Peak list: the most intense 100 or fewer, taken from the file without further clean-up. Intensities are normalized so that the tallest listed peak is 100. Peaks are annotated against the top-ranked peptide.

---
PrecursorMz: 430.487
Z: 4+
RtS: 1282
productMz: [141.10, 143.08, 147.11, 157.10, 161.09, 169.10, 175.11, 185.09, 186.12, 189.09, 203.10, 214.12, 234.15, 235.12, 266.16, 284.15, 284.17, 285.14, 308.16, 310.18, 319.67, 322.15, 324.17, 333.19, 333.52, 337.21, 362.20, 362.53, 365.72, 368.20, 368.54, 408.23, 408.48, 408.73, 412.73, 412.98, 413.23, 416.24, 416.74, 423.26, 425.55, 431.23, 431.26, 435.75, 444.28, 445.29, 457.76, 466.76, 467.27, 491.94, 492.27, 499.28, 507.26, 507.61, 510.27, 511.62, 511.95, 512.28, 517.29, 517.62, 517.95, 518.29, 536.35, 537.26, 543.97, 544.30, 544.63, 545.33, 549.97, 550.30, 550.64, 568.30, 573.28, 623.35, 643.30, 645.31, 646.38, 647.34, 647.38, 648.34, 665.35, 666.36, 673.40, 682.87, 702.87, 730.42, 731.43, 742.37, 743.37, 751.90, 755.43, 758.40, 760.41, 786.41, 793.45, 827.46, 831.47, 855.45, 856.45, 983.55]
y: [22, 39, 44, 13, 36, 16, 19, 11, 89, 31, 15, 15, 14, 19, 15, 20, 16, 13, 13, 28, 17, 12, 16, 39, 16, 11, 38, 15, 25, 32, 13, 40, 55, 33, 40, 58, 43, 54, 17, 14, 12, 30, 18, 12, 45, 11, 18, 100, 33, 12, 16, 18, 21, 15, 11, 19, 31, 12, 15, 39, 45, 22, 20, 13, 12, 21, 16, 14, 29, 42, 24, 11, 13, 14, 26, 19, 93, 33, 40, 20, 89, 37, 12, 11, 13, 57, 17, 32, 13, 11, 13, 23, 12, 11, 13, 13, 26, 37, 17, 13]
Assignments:
m/z 147.11: y1 +K
m/z 284.17: y2 +H
m/z 568.30: y4 +HF
m/z 665.35: y5 +P
m/z 793.45: y6 +K
m/z 517.62: y13(3+)
m/z 549.97: y14(3+) +P
m/z 412.73: y14(4+)
m/z 169.10: b2 +AP
m/z 266.16: y2-H2O
m/z 413.23: y3-H2O
m/z 141.10: a2
m/z 412.98: y14(4+) 13C
m/z 517.95: y13(3+) 13C
m/z 518.29: y13(3+) 13C2
m/z 550.30: y14(3+) 13C
m/z 550.64: y14(3+) 13C2
m/z 666.36: y5 13C
First choice: APSRNGMVLKPHFHK
Reliability: probable, 90%
Elemental formula: C77H123N25O18S
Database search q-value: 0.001
Protein: Large ribosomal subunit protein eL13 (RPL13, P26373)
Position in protein: 2-16
Protein's organism: Homo sapiens

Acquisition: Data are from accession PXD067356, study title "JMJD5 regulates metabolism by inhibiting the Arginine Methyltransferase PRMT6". Species in the dataset: Homo sapiens and Mus musculus. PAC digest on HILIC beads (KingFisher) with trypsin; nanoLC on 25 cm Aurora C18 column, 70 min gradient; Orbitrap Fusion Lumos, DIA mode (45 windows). Sample details: genotype: JMJD5 wild type. The protease used was trypsin. Fragmentation by HCD; spectra measured on Orbitrap Fusion Lumos.